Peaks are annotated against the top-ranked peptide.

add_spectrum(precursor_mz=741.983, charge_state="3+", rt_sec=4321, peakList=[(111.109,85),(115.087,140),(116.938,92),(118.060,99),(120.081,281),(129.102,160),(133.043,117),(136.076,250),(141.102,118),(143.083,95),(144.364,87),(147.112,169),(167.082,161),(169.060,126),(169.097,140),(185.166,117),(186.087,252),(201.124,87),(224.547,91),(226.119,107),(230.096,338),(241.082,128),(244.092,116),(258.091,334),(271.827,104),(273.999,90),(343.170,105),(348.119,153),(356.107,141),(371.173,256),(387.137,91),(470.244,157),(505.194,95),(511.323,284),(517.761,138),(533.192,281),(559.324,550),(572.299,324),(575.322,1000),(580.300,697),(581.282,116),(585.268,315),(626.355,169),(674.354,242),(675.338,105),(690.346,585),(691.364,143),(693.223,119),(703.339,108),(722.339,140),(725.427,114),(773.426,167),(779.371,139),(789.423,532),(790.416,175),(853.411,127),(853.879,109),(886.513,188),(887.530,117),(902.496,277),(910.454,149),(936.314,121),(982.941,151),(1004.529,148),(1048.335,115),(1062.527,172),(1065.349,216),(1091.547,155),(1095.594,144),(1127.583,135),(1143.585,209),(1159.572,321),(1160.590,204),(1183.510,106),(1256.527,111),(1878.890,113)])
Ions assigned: y5 = 575.322 | y10^2 = 580.300 | y6 = 690.346 | y7 = 789.423 | y10 = 1159.572 | internal PC[+57.0215]LVD = 585.268 | y5-CH4SO = 511.323 | b4 = 533.192 | y8 = 902.496 | internal PC[+57.0215]L = 371.173 | b2 = 186.087 | b8 = 1065.349 | y9 = 1062.527 | y1 = 147.112 | y1-H2O = 129.102 | internal PC[+57.0215]LV = 470.244 | b2-NH3 = 169.060 | b7 = 936.314 | b5 = 693.223 | imm C(cam) = 133.043 | b8-NH3 = 1048.335 | b3-NH3 = 387.137
Suggested sequence: GQW[+31.9898]EC[+57.0215]DQEPC[+57.0215]LVDPAM[+15.9949]IK
Confidence in the match: 70%
Competing matches: GQW[+31.9898]EC[+57.0215]DQEPC[+57.0215]LVDP[+15.9949]AMIK 20%
Source protein: Tubulointerstitial nephritis antigen-like (Tinagl1, Q9EQT5)

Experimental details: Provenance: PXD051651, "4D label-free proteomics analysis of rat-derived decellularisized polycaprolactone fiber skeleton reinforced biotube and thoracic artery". Sample origin: Rattus norvegicus. Decellularized scaffolds trypsin-digested; peptides separated on EASY-nLC 1000 nano-UHPLC, NSI ionization, analysed label-free (4D) on Orbitrap Exploris 480. Recorded for this sample: material: decellularized polycaprolactone fiber reinforced biotube. The peptides result from digestion with trypsin. Frag. method: HCD.